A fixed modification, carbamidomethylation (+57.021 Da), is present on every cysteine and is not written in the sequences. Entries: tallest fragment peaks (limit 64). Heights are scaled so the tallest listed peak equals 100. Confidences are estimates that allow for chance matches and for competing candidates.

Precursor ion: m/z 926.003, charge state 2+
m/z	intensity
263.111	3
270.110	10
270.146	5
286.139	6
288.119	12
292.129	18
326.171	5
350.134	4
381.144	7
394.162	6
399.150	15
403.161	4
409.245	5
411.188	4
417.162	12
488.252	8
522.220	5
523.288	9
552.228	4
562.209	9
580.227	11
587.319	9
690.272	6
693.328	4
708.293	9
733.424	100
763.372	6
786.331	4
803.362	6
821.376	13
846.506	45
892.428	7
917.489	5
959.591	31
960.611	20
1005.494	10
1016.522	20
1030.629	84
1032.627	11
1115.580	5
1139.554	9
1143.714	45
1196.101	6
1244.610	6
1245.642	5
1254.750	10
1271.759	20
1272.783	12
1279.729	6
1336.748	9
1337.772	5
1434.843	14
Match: GETEYQIALLPLGGYVK
How sure: 99%
PTMs: none; Chemical formula: C86H135N19O26; Monoisotopic mass: 1849.9826 Da; Matched intensity: 69%; Bond coverage: 10 of 16; Observed mass: 1849.991 Da
Matched peaks:
270.110  b3-H2O
288.119  b3
292.129  int(YQ)
394.162  int(TEY)
399.150  b4-H2O
409.245  y3
417.162  b4
488.252  int(PLGGY)
522.220  int(TEYQ)
523.288  y5
552.228  a5
562.209  b5-H2O
580.227  b5
587.319  int(PLGGYV)
690.272  b6-H2O
733.424  y7
803.362  b7-H2O
846.506  y8
917.489  prec-NH3++
959.591  y9
1005.494  b9
1030.629  y10
1143.714  y11
1254.750  y12-NH3
1434.843  y13

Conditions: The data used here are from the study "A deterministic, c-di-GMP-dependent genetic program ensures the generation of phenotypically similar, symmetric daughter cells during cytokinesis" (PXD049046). The sample derives from Myxococcus xanthus. Sample details: material: cells; treatment: biotin 100 µM and cephalexin 35 µg/ml; time: 4 h; medium: 1% CTT liquid medium; extract: streptavidin enrichment of biotinylated proteins, on-bead tryptic digest. Protease for the digest: trypsin. Instrument used: Orbitrap Exploris 480. Fragmentation used: HCD.